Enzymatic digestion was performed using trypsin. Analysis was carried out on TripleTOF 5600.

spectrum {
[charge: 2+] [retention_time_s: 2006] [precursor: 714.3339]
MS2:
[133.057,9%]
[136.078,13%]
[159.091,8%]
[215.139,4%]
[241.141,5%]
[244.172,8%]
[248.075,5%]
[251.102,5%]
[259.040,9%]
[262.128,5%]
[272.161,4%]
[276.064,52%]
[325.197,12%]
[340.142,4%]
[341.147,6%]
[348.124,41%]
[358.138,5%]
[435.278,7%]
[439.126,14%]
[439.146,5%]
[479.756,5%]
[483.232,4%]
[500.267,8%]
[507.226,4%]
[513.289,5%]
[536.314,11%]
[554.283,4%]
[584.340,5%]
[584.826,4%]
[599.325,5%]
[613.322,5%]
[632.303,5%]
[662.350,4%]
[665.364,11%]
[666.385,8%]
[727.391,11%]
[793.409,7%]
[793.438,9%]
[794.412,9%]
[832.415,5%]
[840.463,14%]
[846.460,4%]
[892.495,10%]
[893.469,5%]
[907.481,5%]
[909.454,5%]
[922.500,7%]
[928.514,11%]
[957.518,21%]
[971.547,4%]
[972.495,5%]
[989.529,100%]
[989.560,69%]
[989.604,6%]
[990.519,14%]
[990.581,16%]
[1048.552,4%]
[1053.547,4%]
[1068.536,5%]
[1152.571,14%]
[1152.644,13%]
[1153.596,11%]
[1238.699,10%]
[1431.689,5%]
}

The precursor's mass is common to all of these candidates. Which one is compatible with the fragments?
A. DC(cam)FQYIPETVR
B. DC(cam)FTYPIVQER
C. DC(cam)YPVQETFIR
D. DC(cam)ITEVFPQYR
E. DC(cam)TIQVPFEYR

Answer: C (DC(cam)YPVQETFIR). b and y ions matched: 1 for A, 1 for B, 8 for C, 1 for D and 1 for E.

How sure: very strong, 99%
Marked peaks:
ion	m/z
Y immonium	136.078
a2	248.075
b2	276.064
y3	435.278
b3	439.126
y4	536.314
y5	665.364
y6	793.409
y7	892.495
y8-H2O	971.547
y8	989.529